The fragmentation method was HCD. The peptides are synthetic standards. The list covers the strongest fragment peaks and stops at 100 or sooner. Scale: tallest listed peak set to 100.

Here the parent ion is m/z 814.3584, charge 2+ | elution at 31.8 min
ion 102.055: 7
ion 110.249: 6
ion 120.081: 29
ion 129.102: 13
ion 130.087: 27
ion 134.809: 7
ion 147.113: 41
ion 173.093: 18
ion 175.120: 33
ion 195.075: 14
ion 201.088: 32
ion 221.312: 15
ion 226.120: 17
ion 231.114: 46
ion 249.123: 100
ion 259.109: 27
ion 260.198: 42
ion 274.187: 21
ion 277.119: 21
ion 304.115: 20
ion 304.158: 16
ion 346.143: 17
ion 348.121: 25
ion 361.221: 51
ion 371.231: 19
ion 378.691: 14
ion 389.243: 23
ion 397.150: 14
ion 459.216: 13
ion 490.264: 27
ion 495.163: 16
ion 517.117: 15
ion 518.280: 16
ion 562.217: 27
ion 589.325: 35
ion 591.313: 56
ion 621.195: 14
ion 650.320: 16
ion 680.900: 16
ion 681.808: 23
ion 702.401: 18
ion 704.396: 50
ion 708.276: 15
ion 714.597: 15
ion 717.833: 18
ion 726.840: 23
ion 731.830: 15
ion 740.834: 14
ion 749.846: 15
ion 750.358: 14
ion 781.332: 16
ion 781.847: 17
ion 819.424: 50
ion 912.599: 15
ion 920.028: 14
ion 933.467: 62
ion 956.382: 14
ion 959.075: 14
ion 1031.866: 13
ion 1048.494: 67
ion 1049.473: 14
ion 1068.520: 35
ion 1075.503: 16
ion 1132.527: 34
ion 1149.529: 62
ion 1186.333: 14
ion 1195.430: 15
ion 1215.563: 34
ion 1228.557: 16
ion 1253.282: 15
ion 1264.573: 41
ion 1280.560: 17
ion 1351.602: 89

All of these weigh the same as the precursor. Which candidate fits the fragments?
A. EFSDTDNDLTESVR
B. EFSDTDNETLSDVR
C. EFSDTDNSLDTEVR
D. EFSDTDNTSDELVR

A

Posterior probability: 99%
Interpreted peaks: 249.123 -> a2; 1351.602 -> y12; 1048.494 -> y9; 933.467 -> y8; 591.313 -> y5; 361.221 -> y3; 704.396 -> y6; 819.424 -> y7; 1264.573 -> y11; 175.120 -> y1; 120.081 -> Imm-F; 259.109 -> b2-18; 562.217 -> b5-18; 490.264 -> y4; 274.187 -> y2; 277.119 -> b2; 304.115 -> int(SDT); 346.143 -> b3-18; 749.846 -> y13^2; 740.834 -> y13-18^2; 102.055 -> a1